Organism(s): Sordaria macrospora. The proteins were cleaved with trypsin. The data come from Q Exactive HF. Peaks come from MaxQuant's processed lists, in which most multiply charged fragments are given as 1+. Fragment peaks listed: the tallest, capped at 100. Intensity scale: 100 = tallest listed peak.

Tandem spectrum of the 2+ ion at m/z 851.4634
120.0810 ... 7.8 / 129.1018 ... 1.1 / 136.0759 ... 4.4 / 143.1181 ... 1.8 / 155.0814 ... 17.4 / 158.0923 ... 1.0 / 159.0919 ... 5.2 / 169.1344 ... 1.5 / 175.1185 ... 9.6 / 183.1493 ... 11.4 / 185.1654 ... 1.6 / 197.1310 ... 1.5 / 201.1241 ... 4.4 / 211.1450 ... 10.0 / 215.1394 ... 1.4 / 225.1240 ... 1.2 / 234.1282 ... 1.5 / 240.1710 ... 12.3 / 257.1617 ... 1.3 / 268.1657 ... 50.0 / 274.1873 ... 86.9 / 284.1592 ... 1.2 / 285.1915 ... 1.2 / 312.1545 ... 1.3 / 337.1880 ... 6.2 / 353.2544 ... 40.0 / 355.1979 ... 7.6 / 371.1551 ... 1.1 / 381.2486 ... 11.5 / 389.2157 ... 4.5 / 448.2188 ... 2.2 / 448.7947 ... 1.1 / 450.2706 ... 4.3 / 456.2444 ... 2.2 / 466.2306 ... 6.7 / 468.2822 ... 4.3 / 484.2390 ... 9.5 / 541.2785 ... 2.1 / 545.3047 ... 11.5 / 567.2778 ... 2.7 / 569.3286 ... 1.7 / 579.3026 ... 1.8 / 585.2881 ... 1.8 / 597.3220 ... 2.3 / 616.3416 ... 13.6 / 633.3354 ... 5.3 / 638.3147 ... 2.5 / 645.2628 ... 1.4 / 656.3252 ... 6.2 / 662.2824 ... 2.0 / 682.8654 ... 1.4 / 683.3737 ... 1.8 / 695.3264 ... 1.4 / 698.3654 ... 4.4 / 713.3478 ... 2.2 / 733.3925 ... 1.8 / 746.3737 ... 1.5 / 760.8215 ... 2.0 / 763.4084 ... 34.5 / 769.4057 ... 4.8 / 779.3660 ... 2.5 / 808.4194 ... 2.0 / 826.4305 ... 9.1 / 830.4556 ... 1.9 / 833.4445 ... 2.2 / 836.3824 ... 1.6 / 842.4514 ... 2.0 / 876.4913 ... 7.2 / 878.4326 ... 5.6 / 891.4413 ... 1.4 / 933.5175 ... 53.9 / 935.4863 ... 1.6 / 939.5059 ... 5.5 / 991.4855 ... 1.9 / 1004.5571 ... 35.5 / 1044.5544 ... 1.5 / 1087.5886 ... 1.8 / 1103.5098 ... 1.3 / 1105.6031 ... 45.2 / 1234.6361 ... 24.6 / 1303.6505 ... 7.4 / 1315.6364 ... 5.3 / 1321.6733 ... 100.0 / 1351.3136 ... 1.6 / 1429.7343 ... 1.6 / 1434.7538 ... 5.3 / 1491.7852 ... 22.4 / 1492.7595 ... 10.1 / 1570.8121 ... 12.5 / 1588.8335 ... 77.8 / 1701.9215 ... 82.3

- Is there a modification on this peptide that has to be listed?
  No, there is none to report.

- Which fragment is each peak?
  y1 +R at 175.12 | y2 +V at 274.19 | y3 +D at 389.22 | y5 +GV at 545.30 | y6 +A at 616.34 | y7 +F at 763.41 | y8 +I at 876.49 | y9 +G at 933.52 | y10 +A at 1004.56 | y11 +T at 1105.60 | y12 +E at 1234.64 | y13 +S at 1321.67 | y14 +I at 1434.75 | y15 +G at 1491.79 | y16 +P at 1588.83 | b2 +LP at 211.15 | b3 +G at 268.17 | b4 +I at 381.25 | b5 +S at 468.28 | b6 +E at 597.32 | b7 +T at 698.37 | b8 +A at 769.41 | b9 +G at 826.43 | b10 +I at 939.51 | y1-NH3 at 158.09 | y2-NH3 at 257.16 | y7-NH3 at 746.37 | y11-H2O at 1087.59 | y13-H2O at 1303.65 | y16-H2O at 1570.81 | b5-H2O at 450.27 | b6-H2O at 579.30 | b9-H2O at 808.42 | a2 at 183.15 | a3 at 240.17 | a4 at 353.25 | a6 at 569.33 | p-H2O(2+) at 842.45 | p at 1701.92 | internal PG at 155.08 | internal IS at 201.12 | internal PGIS at 355.20 | internal PGISE at 484.24 | internal PGISET at 585.29 | immonium F at 120.08

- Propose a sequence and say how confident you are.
  LPGISETAGIFAGVDVR
Chance of being right: 99%
Alternatives: none found